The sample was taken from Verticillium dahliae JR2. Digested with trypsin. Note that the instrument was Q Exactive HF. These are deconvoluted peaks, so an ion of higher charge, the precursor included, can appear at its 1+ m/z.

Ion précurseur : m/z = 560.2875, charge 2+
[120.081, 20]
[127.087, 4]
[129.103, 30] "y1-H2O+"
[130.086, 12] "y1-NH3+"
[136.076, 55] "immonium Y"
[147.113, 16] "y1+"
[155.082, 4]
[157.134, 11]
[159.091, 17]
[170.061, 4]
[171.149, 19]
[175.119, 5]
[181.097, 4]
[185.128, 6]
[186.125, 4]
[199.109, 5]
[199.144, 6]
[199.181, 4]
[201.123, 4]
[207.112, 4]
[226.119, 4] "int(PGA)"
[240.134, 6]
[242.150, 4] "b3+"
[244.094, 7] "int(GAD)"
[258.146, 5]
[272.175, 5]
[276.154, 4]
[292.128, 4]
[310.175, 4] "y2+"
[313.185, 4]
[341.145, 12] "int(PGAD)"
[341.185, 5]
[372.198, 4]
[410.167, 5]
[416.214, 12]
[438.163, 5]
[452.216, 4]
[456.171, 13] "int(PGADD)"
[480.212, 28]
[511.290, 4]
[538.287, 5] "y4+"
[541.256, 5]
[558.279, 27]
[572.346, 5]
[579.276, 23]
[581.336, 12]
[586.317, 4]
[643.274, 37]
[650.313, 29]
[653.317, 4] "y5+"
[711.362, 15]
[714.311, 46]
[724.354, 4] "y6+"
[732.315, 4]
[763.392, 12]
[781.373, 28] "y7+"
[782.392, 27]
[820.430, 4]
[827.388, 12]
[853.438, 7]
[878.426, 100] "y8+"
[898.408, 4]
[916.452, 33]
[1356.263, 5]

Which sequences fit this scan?
AGLPGADDLYK
How sure: 99%

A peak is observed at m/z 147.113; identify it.
Identity of m/z 147.113: y1+ - the last residue (K), charge 1+.

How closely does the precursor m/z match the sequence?
-0.3 ppm, based on a calculated m/z of 560.2877.